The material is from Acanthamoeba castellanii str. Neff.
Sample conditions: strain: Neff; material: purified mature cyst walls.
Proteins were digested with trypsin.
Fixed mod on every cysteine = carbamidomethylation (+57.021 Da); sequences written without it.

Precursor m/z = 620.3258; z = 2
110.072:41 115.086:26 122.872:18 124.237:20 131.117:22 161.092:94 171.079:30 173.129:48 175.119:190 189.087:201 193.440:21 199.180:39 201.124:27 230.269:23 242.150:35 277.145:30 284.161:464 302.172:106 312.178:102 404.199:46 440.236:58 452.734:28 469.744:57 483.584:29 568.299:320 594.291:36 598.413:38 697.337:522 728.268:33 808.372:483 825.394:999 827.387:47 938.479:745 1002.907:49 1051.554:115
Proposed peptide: TSIIQEQQHR (99%)
Modified residues: none
Monoisotopic mass: 1238.6367 Da
Mass error: +0.2 ppm
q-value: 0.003
Protein match: 40S ribosomal protein S4 (ACA1_097000, L8GJ32)
Residues: 224-233
Neutral mass: 1238.637 Da
Fragment annotation: 110.072 is Imm-H, 161.092 is a2, 171.079 is b2-H2O, 173.129 is internal SI-CO, 175.119 is y1, 189.087 is b2, 201.124 is internal SI, 242.150 is internal IQ, 284.161 is b3-H2O, 302.172 is b3, 312.178 is y2, 404.199 is y6-H2O++, 440.236 is y3, 469.744 is y7++, 568.299 is y4, 697.337 is y5, 808.372 is y6-NH3, 825.394 is y6, 938.479 is y7, 1051.554 is y8